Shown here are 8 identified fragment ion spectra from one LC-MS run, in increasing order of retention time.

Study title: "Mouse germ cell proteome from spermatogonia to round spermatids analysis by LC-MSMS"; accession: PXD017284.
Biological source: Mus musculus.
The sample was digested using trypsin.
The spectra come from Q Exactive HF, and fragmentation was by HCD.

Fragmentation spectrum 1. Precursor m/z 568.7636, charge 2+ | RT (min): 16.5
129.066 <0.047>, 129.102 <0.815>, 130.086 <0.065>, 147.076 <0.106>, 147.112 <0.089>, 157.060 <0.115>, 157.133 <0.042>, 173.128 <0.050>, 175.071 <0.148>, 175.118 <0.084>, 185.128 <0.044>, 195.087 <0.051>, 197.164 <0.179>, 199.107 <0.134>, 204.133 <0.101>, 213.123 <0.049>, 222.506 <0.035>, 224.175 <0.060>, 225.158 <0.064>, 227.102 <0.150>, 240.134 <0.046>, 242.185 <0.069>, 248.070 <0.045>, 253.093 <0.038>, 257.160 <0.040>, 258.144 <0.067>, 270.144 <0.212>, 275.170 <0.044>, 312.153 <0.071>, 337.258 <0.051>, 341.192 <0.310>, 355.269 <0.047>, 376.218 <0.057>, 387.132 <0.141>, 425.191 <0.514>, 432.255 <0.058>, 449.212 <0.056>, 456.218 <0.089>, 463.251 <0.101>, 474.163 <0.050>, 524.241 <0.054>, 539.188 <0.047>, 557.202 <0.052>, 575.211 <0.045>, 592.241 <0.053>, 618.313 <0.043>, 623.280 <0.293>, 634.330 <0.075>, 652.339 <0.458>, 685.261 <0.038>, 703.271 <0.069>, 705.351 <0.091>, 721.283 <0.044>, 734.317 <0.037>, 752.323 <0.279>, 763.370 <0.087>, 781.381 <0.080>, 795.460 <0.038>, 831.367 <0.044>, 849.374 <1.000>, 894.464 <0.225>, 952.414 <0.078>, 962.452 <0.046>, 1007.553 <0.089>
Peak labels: y1-H2O at 129.102, y1-NH3 at 130.086, a2 at 147.076, y1 at 147.112, b2-H2O at 157.060, b2 at 175.071, internal-PE-CO at 199.107, internal-PE at 227.102, internal-C(+57.02)S at 248.070, y2-H2O at 257.160, y2-NH3 at 258.144, b3-H2O at 270.144, y2 at 275.170, y3 at 376.218, internal-PEC(+57.02) at 387.132, y7++ at 425.191, y4 at 463.251, internal-PEC(+57.02)S at 474.163, internal-PEC(+57.02)ST at 575.211, y5 at 623.280, internal-PEC(+57.02)STQ at 703.271, y6-H2O at 734.317, y6 at 752.323, y7-H2O at 831.367, y7 at 849.374, y8 at 962.452
Peptide: SSLPEC(+57.02)STQK (confident)
Formula: C45H77N13O19S
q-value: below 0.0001
Order not shown by the fragments: none
Probably co-isolated: KLLEPVDHGK (2+), giving y2 at 204.133, b2 at 242.185, y3 at 341.192, b3 at 355.269, y4 at 456.218, y6 at 652.339, y7 at 781.381, b7 at 795.460, y8 at 894.464, y9 at 1007.553

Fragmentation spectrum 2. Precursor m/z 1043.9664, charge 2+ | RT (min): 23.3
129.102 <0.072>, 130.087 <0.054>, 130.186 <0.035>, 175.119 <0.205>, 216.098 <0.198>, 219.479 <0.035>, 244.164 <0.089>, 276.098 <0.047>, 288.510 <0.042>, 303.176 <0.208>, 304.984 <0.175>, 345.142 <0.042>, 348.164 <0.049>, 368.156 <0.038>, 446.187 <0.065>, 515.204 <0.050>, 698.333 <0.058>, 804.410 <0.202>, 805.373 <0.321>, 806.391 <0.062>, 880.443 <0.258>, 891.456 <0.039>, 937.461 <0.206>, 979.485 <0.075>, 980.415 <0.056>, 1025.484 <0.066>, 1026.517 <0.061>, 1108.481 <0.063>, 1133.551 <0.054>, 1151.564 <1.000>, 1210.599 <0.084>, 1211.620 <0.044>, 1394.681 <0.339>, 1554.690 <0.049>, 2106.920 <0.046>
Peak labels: y1-H2O at 129.102, y1-NH3 at 130.087, b2 at 216.098, y2 at 244.164, b3 at 345.142, internal-HET at 368.156, b4 at 446.187, b5-H2O at 515.204, y6 at 698.333, y9-H2O at 937.461, y10-NH3 at 1025.484, y12 at 1210.599, y14 at 1394.681
Peptide: SQETSC(+57.02)PSPASSVASHETPK (fairly confident)
Formula: C84H135N25O35S
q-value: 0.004
Order not shown by the fragments: S1-Q2, S5-C6, P7-S8, P9-A14, S15-T18, P19-K20

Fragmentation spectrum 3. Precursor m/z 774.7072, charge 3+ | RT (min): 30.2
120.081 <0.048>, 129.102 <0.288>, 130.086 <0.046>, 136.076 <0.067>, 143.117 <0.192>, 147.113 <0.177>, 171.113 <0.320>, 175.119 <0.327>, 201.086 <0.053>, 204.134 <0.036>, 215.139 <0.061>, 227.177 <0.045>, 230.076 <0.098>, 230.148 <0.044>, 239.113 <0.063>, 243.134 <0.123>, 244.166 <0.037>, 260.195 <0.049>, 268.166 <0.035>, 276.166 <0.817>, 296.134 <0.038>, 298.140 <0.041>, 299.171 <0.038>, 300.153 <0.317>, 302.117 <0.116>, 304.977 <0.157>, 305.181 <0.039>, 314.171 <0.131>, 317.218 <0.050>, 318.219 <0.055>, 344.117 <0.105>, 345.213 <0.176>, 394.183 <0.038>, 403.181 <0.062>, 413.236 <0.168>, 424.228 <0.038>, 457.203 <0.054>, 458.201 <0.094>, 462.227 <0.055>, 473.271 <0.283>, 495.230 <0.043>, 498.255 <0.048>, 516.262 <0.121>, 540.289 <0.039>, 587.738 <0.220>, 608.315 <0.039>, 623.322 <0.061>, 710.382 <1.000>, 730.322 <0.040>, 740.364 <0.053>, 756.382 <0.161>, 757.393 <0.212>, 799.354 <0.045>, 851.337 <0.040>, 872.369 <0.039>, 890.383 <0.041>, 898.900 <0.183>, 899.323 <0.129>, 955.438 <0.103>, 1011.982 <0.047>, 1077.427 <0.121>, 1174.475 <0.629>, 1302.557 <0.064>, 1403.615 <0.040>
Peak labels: a2 at 143.117, b2 at 171.113, y1 at 175.119, internal-AE at 201.086, internal-EL-CO at 215.139, internal-LL at 227.177, internal-ND at 230.076, internal-TK at 230.148, internal-HT at 239.113, internal-EL at 243.134, y2 at 276.166, internal-GHT at 296.134, b3 at 300.153, internal-AEL at 314.171, internal-AQGH at 394.183, b4 at 413.236, internal-GHTK at 424.228, y4 at 462.227, y10++ at 587.738, y14++ at 799.354, y7 at 851.337, y16-NH3++ at 890.383, y16++ at 898.900, y17++ at 955.438, y18++ at 1011.982, y9 at 1077.427, y10 at 1174.475, y11 at 1302.557, y12 at 1403.615
Peptide: VAELLAQGHTKPPEC(+57.02)NDADTR (confident)
Formula: C96H156N30O35S
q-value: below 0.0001
Order not shown by the fragments: V1-A2, A6-Q7, G8-H9, P13-E14, C15-D17, A18-D19

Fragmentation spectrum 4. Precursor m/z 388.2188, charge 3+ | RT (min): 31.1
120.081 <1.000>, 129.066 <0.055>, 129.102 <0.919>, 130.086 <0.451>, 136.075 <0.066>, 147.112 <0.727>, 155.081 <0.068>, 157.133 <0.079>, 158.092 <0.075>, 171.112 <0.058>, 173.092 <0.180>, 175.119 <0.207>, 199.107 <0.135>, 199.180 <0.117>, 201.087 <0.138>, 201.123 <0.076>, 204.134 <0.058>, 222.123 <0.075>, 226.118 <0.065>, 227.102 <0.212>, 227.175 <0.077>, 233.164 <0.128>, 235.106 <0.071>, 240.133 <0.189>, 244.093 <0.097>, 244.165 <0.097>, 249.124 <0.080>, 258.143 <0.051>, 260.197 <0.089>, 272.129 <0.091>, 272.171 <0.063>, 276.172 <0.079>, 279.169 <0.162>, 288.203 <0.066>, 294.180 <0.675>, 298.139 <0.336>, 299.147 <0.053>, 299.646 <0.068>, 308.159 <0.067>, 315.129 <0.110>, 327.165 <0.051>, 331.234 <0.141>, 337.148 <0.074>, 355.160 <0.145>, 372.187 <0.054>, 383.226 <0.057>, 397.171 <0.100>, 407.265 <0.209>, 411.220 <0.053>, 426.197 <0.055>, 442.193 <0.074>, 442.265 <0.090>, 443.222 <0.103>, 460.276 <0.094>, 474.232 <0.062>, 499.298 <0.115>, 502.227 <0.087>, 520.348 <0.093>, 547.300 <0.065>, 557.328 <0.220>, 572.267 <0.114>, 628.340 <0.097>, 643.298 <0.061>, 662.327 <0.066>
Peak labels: Imm-F at 120.081, y1-H2O at 129.102, y1-NH3 at 130.086, y1 at 147.112, a2 at 173.092, b2 at 201.087, y3++ at 204.134, y2-H2O at 276.172, y2 at 294.180, internal-NEA at 315.129, internal-EKN at 372.187, y3 at 407.265, b4-NH3 at 426.197, b4 at 443.222, y4 at 520.348, b5 at 572.267, b6 at 643.298
Peptide: AEKNEAIIFK (confident)
Formula: C53H87N13O16
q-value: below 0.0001
Order not shown by the fragments: A1-E2, K3-N4

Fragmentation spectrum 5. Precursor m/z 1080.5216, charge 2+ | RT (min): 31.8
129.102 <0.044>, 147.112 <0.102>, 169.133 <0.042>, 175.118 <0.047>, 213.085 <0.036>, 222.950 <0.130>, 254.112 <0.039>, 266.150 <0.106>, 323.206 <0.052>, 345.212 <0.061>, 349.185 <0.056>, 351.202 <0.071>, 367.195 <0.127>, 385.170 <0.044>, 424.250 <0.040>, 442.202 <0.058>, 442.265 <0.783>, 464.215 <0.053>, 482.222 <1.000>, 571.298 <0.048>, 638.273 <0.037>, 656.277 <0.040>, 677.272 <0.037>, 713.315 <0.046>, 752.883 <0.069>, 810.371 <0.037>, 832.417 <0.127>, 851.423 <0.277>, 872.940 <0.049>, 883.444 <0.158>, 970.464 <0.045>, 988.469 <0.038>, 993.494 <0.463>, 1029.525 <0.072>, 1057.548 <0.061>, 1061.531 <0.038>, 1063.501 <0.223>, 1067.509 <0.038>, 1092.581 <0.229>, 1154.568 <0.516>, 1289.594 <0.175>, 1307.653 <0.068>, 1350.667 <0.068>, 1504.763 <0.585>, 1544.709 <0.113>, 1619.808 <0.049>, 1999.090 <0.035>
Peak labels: y1-H2O at 129.102, y1 at 147.112, internal-DP at 213.085, b3-H2O at 254.112, internal-PPA at 266.150, y3 at 345.212, internal-PGPV at 351.202, internal-PPAT at 367.195, internal-PATD at 385.170, y4-H2O at 424.250, y4 at 442.265, internal-PPATD at 482.222, y5 at 571.298, b7-H2O at 638.273, b7 at 656.277, y15++ at 752.883, b9 at 810.371, y8 at 883.444, b11-H2O at 988.469, y20++ at 993.494, y11 at 1154.568, y13 at 1350.667, y15 at 1504.763, y16 at 1619.808
Peptide: SSPPATDPGPVPSSPSQEPPTK (fairly confident)
Formula: C93H146N24O35
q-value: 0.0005
Order not shown by the fragments: P3-T6, P8-G9, P10-V11, P12-S14, P15-Q17, P20-T21

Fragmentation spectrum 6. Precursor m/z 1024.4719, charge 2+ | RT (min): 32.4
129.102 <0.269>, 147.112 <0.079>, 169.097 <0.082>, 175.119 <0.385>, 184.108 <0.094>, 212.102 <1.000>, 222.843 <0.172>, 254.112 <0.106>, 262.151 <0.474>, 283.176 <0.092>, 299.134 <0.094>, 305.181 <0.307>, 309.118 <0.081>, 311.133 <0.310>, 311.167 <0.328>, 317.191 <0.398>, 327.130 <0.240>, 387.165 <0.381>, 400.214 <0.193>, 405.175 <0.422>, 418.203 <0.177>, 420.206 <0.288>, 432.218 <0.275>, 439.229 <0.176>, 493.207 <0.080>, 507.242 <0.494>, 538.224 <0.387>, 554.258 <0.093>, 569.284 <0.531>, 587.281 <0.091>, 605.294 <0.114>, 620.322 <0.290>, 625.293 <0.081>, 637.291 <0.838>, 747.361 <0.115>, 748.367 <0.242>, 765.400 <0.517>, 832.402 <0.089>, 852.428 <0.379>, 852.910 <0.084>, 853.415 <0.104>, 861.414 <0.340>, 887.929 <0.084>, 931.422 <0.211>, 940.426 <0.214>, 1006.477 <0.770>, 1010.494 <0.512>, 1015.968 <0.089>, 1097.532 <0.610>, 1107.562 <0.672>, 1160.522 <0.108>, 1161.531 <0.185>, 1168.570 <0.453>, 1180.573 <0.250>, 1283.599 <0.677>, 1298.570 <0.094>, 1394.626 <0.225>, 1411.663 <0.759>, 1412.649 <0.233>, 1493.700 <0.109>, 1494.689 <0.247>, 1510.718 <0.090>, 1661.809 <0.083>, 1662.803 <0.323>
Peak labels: y1 at 175.119, a3 at 212.102, a4 at 299.134, b4-H2O at 309.118, y3 at 317.191, b4 at 327.130, y4 at 432.218, internal-PNVQ at 439.229, b6 at 538.224, internal-PNVQD at 554.258, y5 at 569.284, internal-PNVQDA at 625.293, b7 at 637.291, y15-NH3++ at 747.361, y7-NH3 at 748.367, y7 at 765.400, y8 at 852.428, y17-NH3++ at 852.910, y17-NH3++ isotope at 853.415, y17++ at 861.414, y10 at 1010.494, precursor-NH3++ at 1015.968, y11 at 1097.532, y12 at 1168.570, y13 at 1283.599, y14-NH3 at 1394.626, y14 at 1411.663, y15-NH3 at 1493.700, y15 at 1510.718
Peptide: (-17.03)-QGASPNVQDASGTSPVHDAAR (confident)
Formula: C83H130N28O33
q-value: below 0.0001
Order not shown by the fragments: Q1-S4, P5-N6, G12-T13, P15-V16

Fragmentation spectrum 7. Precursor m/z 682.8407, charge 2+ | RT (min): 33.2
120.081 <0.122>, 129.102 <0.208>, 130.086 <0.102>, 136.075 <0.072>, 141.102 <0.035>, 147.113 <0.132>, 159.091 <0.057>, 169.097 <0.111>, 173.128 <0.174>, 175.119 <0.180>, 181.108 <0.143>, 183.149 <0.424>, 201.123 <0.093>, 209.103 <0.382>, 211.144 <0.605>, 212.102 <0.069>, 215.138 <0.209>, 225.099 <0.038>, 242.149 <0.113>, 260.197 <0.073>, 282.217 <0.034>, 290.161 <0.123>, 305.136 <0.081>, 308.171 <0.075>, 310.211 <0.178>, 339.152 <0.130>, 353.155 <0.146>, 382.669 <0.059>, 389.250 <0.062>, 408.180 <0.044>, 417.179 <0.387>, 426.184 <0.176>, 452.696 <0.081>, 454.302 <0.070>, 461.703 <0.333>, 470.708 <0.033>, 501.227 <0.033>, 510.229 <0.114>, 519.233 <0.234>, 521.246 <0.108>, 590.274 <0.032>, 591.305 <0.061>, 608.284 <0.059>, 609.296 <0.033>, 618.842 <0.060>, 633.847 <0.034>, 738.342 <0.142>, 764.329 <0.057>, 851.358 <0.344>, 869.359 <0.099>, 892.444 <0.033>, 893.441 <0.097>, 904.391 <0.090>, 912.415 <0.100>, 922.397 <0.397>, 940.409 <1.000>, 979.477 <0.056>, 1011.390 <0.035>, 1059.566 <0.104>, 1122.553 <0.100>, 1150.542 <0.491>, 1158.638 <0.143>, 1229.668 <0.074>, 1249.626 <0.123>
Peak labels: internal-PA-CO at 141.102, internal-PA at 169.097, internal-PL-CO at 183.149, internal-PL at 211.144, y2 at 215.138, b2 at 225.099, y3-H2O at 310.211, b7-H2O++ at 339.152, b3 at 353.155, b8-H2O++ at 382.669, b9-H2O++ at 426.184, b10-H2O++ at 461.703, b10++ at 470.708, b11-H2O++ at 510.229, b11++ at 519.233, b5 at 521.246, b6 at 608.284, b8-H2O at 764.329, b9-H2O at 851.358, a10 at 912.415, b10-H2O at 922.397, b10 at 940.409, a12 at 1122.553, b12 at 1150.542, b13 at 1249.626
Peptide: HSQPASSSSAPLVP (confident)
Formula: C58H93N17O21
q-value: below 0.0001
Order not shown by the fragments: H1-S2, P4-A5, S7-A10

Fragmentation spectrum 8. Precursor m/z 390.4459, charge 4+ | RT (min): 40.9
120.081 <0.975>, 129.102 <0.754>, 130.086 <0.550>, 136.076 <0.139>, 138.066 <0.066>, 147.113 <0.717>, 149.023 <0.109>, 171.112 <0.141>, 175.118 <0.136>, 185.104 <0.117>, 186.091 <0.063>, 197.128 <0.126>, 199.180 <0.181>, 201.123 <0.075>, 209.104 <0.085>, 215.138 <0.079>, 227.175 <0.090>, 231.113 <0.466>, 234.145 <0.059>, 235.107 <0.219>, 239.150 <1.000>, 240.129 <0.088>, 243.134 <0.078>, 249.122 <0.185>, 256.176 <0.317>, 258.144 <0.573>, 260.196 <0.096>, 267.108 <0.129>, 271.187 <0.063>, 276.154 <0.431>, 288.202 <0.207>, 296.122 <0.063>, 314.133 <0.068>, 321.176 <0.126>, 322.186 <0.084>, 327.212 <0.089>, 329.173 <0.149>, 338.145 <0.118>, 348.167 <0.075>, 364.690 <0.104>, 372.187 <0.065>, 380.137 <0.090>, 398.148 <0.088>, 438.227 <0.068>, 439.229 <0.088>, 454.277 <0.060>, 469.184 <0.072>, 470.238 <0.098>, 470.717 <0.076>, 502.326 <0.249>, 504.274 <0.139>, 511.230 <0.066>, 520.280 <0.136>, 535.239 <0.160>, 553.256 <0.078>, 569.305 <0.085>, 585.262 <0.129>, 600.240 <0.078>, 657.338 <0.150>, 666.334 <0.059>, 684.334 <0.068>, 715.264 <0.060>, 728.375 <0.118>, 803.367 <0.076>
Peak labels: b2-NH3++ at 120.081, y1-H2O at 129.102, y1-NH3 at 130.086, y1 at 147.113, internal-AH at 209.104, b2-NH3 at 239.150, b2 at 256.176, y2 at 260.196, internal-HE at 267.108, b5-H2O++ at 276.154, internal-PTD-H2O at 296.122, internal-PTD at 314.133, y5++ at 329.173, internal-AHE at 338.145, y6++ at 364.690, internal-HEM-H2O at 380.137, internal-HEM at 398.148, y7++ at 438.227, b4 at 454.277, internal-AHEM at 469.184, internal-RPTD at 470.238, internal-HEMI at 511.230, y4 at 520.280, y9++ at 553.256, b5 at 569.305, y5 at 657.338, b6 at 684.334, y6 at 728.375
Peptide: VRPTDDFAHEMIK (confident)
Formula: C68H107N19O21S
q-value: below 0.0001
Order not shown by the fragments: V1-R2, P3-T4, E10-M11